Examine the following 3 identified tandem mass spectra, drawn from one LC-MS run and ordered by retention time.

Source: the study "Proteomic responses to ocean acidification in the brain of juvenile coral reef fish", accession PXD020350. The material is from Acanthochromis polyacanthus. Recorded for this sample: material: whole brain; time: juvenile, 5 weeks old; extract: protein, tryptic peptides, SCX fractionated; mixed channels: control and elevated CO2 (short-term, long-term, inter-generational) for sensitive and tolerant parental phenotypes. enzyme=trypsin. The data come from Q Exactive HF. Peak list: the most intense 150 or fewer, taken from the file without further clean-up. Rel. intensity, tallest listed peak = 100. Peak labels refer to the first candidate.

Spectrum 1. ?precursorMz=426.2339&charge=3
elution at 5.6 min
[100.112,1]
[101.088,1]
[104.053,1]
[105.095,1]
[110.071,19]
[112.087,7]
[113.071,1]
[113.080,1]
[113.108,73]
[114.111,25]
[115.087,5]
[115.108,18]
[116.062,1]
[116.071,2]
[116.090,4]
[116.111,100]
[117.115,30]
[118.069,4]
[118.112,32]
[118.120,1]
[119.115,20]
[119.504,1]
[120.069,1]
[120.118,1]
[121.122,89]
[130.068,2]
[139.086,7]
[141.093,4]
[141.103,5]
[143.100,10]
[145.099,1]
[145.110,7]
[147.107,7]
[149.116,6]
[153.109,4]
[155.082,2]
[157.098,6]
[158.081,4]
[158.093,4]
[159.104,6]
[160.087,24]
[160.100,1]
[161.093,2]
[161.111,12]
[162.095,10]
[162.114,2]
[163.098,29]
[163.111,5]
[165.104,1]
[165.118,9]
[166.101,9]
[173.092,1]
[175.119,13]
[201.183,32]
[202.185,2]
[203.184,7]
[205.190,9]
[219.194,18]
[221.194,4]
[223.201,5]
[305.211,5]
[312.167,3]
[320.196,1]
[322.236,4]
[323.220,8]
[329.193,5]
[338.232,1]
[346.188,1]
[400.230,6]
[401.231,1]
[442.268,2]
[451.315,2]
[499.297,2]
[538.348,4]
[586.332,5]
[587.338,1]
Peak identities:
112.087,immonium R-NH3
113.108,tag reporter
114.111,tag reporter
115.108,tag reporter
116.111,tag reporter
117.115,tag reporter
118.112,tag reporter
118.120,tag reporter
119.115,tag reporter
120.118,tag reporter
121.122,tag reporter
158.093,y1-NH3
175.119,y1
305.211,cleaved tag
312.167,y3-NH3
329.193,y3
346.188,b3²⁺
400.230,y4
401.231,y4 iso1
499.297,y5
586.332,y6
587.338,y6 iso1
Top hit: (itraq8)-RDDSVAPGR
P(correct): 90%
Runners-up: none close

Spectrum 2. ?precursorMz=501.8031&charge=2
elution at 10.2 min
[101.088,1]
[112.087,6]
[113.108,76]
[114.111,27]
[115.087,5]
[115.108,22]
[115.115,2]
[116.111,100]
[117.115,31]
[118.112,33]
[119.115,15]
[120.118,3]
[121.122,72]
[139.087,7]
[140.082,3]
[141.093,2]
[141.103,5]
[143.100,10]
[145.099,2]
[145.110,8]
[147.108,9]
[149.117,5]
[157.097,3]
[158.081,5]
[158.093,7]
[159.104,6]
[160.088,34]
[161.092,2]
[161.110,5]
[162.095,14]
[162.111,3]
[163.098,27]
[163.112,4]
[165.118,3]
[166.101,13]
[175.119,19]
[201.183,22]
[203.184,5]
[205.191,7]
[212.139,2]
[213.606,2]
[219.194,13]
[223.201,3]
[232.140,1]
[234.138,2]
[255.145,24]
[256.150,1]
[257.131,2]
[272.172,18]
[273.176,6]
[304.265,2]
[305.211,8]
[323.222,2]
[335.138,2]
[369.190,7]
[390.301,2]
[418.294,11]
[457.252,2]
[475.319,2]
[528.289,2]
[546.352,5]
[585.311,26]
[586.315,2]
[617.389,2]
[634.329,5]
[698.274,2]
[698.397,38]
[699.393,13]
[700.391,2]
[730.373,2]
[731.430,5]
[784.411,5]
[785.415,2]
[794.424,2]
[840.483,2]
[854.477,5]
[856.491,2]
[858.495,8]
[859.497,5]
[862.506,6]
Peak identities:
112.087,immonium R-NH3
113.108,tag reporter
114.111,tag reporter
115.108,tag reporter
115.115,tag reporter
116.111,tag reporter
117.115,tag reporter
118.112,tag reporter
119.115,tag reporter
120.118,tag reporter
121.122,tag reporter
158.093,y1-NH3
175.119,y1
255.145,y2-NH3
256.150,y2-NH3 iso1
272.172,y2
273.176,y2 iso1
305.211,cleaved tag
369.190,y3-NH3
390.301,a1
418.294,b1
457.252,y4
475.319,b2
528.289,y5
546.352,b3
585.311,y6
586.315,y6 iso1
617.389,b4
731.430,b5
Top hit: (itraq8)-IGAANPR
P(correct): 99%
Runners-up: none close

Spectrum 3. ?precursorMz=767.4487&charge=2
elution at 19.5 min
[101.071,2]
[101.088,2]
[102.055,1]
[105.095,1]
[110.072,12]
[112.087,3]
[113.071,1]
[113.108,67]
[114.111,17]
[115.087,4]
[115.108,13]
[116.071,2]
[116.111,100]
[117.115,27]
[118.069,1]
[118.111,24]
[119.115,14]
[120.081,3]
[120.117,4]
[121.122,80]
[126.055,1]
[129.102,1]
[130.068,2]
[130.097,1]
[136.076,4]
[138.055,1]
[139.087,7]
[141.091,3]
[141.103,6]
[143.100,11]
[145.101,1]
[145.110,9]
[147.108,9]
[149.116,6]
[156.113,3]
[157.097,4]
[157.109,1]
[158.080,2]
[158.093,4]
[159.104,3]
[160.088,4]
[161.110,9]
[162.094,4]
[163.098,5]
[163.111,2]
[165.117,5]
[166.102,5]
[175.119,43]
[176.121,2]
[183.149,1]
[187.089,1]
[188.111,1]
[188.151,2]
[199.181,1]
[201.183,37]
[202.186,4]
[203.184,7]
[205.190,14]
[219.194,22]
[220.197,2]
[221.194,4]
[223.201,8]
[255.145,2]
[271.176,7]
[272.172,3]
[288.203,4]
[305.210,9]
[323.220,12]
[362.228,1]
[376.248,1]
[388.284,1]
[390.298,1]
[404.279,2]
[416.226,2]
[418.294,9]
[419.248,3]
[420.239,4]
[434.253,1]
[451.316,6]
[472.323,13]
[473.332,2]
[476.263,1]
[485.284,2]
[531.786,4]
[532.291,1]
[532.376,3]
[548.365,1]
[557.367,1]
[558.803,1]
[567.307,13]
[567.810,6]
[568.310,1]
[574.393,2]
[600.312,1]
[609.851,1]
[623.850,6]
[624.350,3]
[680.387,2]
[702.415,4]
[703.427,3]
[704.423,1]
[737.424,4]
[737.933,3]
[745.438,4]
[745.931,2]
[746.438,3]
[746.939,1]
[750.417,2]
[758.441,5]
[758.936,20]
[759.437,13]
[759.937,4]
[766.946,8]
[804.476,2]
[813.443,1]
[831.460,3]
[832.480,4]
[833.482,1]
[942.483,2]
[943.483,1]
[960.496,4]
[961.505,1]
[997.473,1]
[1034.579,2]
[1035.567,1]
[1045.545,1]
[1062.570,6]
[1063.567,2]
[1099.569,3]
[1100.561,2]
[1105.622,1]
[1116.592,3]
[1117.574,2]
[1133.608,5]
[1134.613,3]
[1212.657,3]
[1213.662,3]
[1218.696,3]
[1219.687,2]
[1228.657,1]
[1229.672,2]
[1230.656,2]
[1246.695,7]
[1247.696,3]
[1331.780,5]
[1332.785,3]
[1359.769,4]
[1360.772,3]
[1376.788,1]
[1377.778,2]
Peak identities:
102.055,immonium E
112.087,immonium R-NH3
113.108,tag reporter
114.111,tag reporter
115.108,tag reporter
116.111,tag reporter
117.115,tag reporter
118.111,tag reporter
119.115,tag reporter
120.117,tag reporter
121.122,tag reporter
157.109,y1-H2O
158.093,y1-NH3
175.119,y1
176.121,y1 iso1
271.176,y2-NH3
288.203,y2
305.210,cleaved tag
390.298,a1
416.226,y7²⁺
418.294,b1
472.323,y4
531.786,b6²⁺
532.291,b6²⁺ iso1
557.367,b2-NH3
558.803,y9²⁺
567.307,b7²⁺
567.810,b7²⁺ iso1
568.310,b7²⁺ iso2
574.393,b2
623.850,b8²⁺
624.350,b8²⁺ iso1
680.387,b9²⁺
702.415,y6
703.427,b3
758.441,precursor-H2O²⁺
758.936,precursor-NH3²⁺
759.437,precursor-NH3²⁺ iso1
759.937,precursor-NH3²⁺ iso2
813.443,y7-H2O
831.460,y7
832.480,b4
833.482,b4 iso1
942.483,y8-H2O
943.483,y8-H2O iso1
960.496,y8
961.505,y8 iso1
1034.579,a6
1045.545,b6-NH3
1062.570,b6
1063.567,b6 iso1
1099.569,y9-NH3
1116.592,y9
1133.608,b7
1134.613,b7 iso1
1218.696,a8
1229.672,b8-NH3
1246.695,b8
1247.696,b8 iso1
1331.780,a9
1332.785,a9 iso1
1359.769,b9
1360.772,b9 iso1
Top hit: (itraq8)-IREETEAIIR
P(correct): 99%
Runners-up: none close